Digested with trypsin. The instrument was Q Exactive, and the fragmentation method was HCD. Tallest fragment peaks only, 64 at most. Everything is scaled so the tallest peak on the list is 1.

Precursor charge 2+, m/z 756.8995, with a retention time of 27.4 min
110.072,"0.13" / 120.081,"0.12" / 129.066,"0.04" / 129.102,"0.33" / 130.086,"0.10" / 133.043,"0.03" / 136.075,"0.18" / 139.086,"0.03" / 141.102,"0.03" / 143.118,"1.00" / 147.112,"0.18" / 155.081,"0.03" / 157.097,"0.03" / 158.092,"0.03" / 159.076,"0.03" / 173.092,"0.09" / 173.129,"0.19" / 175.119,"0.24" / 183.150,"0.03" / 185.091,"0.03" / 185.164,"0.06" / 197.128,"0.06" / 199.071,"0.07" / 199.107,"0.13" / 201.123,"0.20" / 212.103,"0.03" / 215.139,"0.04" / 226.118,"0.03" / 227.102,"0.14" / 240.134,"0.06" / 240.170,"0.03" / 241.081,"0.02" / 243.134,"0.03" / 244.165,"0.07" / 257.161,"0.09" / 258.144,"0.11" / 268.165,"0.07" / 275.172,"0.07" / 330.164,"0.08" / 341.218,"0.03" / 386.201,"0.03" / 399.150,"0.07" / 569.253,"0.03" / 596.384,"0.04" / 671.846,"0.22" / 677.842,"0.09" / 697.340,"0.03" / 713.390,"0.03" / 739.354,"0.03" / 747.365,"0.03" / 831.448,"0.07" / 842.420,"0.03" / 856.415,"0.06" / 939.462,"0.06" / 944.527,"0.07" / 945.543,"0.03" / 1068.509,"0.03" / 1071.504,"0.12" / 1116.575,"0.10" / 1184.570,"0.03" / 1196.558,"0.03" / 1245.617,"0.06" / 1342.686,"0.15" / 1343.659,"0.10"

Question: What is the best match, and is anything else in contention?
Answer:
1. [Carbamidomethyl]-LPEGDLGKEIEQK (confidence 90%)

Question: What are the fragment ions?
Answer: 129.102 = y1-H2O; 130.086 = y1-NH3; 143.118 = a1; 147.112 = y1; 199.107 = internal PE-CO; 215.139 = internal EI-CO; 227.102 = internal PE; 240.170 = a2; 243.134 = internal EI; 257.161 = y2-H2O; 258.144 = y2-NH3; 268.165 = b2; 275.172 = y2; 386.201 = y3-H2O; 399.150 = internal PEGD; 569.253 = b5; 671.846 = y12++; 739.354 = b7; 831.448 = y7; 944.527 = y8; 1116.575 = y10; 1245.617 = y11; 1342.686 = y12

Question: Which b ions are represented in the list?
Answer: b2, b5 and b7.

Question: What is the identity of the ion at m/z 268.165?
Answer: m/z 268.165 is b2: the first 2 residues (LP), charge 1+.

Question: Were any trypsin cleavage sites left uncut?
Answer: Missed cleavage count: 1; located after K8.

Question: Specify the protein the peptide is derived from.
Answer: Eukaryotic translation initiation factor 5A-1 (EIF5A, P63241), residues 114 to 126 (shared; other genes: 1).